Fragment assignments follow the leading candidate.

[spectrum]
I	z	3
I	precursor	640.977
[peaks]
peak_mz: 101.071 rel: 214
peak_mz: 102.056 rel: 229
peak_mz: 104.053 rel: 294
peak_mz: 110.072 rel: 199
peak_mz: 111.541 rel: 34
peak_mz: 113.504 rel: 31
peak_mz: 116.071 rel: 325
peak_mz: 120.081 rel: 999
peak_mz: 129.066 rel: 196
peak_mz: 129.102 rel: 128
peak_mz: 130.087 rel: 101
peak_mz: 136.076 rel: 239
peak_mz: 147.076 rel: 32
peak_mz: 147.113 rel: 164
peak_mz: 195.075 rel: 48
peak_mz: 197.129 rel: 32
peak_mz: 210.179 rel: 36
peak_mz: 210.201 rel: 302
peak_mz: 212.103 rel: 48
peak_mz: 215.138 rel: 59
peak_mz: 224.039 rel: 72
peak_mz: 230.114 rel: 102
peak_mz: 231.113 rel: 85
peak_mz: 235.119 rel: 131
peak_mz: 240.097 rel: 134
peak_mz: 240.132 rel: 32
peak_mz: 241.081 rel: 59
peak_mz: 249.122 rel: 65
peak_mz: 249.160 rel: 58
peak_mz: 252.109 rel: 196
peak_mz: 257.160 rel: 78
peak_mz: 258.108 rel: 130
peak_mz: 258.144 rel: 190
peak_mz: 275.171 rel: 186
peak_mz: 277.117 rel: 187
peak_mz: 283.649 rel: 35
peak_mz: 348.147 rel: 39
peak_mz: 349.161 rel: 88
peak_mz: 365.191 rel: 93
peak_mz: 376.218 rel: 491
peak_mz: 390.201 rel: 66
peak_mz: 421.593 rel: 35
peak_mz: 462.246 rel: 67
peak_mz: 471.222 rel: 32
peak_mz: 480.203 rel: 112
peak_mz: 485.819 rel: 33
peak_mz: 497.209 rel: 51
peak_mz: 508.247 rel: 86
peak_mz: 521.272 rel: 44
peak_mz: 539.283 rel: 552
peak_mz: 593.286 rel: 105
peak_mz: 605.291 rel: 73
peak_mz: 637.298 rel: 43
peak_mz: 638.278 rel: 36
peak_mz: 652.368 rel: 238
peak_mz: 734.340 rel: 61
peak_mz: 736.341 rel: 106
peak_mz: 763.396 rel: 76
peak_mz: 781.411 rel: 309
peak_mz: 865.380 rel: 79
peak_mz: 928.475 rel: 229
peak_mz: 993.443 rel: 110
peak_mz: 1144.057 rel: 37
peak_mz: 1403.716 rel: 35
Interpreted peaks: Imm-Q 101.071, Imm-E 102.056, Imm-M 104.053, Imm-H 110.072, Imm-F 120.081, y1-H2O 129.102, y1-NH3 130.087, Imm-Y 136.076, y1 147.113, internal TQ-H2O 212.103, internal TQ 230.114, internal PH 235.119, internal EQ-H2O 240.097, internal FE-CO 249.122, internal HN 252.109, y2-H2O 257.160, internal EQ 258.108, y2-NH3 258.144, y2 275.171, internal FE 277.117, b3-H2O 348.147, internal PHN 349.161, internal HNL 365.191, y3 376.218, internal FEI 390.201, internal PHNL 462.246, b4 480.203, y4-H2O 521.272, y4 539.283, b5 593.286, y5 652.368, internal PHNLE[+14.0157]E 734.340, b6 736.341, y6-H2O 763.396, y6 781.411, b7 865.380, y7 928.475, b8 993.443
Candidate sequences:
1) MPHNLE[+14.0157]EQFEIYTQK [fairly high]
PTMs: methylation on E6 | Share of listed intensity explained: 78% | Backbone bonds with an ion: 11 of 14 | Protein: Pyruvate dehydrogenase E1 component subunit alpha (pdhA, P21881) | Species: Bacillus subtilis | Precursor neutral mass: 1919.909 Da

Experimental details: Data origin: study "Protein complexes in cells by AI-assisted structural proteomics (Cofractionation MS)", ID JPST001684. The sample derives from Bacillus subtilis subsp. subtilis str. 168. Sample conditions: strain: 168. Digestion of the proteins employed trypsin. Instrument | Q Exactive.